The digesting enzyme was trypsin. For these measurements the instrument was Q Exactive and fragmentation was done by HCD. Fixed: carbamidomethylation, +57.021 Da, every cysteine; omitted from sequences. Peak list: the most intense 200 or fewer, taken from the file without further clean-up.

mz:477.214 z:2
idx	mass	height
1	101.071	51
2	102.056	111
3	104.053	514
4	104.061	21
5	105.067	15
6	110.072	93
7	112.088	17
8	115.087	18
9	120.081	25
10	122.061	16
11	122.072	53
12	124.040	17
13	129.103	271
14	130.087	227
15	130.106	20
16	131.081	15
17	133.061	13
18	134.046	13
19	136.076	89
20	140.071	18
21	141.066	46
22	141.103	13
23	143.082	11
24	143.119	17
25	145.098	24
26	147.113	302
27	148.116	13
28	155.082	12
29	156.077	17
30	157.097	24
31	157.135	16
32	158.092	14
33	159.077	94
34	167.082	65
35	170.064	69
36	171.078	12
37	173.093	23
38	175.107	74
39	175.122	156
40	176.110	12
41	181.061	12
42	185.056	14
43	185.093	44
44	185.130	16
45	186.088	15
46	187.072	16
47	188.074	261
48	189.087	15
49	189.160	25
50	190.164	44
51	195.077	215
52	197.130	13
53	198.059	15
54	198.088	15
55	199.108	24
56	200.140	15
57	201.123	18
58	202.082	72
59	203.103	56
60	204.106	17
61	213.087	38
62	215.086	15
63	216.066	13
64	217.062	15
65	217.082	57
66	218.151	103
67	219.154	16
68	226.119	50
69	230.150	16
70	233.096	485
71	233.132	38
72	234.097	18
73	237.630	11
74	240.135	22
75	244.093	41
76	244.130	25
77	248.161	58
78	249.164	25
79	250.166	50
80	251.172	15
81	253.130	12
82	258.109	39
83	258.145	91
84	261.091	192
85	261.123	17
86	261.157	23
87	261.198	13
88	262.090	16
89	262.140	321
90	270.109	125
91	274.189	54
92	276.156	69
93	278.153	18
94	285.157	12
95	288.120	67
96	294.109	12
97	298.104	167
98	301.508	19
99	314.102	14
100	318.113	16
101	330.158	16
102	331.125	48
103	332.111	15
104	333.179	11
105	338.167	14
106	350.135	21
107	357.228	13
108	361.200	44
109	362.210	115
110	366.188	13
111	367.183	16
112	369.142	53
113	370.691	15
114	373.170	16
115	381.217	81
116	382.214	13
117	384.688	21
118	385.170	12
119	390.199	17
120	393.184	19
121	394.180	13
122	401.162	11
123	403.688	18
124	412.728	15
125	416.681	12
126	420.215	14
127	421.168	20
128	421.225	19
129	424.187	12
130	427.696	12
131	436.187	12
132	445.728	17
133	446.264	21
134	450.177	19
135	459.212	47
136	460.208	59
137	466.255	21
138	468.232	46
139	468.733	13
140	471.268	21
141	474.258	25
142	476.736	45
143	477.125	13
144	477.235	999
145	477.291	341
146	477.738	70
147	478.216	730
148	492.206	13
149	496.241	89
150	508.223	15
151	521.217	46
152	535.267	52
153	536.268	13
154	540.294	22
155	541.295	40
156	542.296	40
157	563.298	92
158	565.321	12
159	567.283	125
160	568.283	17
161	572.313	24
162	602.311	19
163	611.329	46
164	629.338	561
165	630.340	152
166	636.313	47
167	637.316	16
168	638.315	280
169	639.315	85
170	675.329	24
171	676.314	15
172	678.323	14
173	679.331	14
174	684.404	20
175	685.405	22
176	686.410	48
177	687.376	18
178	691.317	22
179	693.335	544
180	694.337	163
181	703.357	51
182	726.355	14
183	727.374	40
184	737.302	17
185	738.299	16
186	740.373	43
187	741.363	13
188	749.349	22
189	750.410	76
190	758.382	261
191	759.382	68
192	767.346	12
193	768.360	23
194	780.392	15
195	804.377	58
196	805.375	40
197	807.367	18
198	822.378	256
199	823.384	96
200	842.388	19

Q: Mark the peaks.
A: 175.122 [y1 +R]; 274.189 [y2 +V]; 421.225 [y3 +M(ox)]; 535.267 [y4 +N]; 636.313 [y5 +T]; 693.335 [y6 +G]; 822.378 [y7 +E]; 261.091 [b2 +ME]; 318.113 [b3 +G]; 158.092 [y1-NH3]; 357.228 [y3-CH4SO]; 471.268 [y4-CH4SO]; 572.313 [y5-CH4SO]; 629.338 [y6-CH4SO]; 675.329 [y6-H2O]; 676.314 [y6-NH3]; 338.167 [y6-H2O^2]; 758.382 [y7-CH4SO]; 804.377 [y7-H2O]; 233.096 [a2]; 270.109 [internal EGT-H2O]; 288.120 [internal EGT]; 102.056 [Imm-E]; 104.053 [Imm-M]; 112.088 [Imm-R-NH3]; 234.097 [a2 iso1]; 536.268 [y4 iso1]; 630.340 [y6-CH4SO iso1]; 637.316 [y5 iso1]; 694.337 [y6 iso1]; 759.382 [y7-CH4SO iso1]; 805.375 [y7-H2O iso1]; 823.384 [y7 iso1]

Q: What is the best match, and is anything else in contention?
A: MEGTNM(ox)VR [0.99]

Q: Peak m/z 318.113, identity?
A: It is b3 at m/z 318.113: the first 3 residues (MEG), charge 1+.

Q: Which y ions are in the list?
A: y1, y2, y3, y4, y5, y6 and y7.

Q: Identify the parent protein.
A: Aldehyde dehydrogenase (ALDH3A2, A0A8V1AKL9, Gallus gallus), residues 435 to 442 (not unique: other genes encoding it, 1).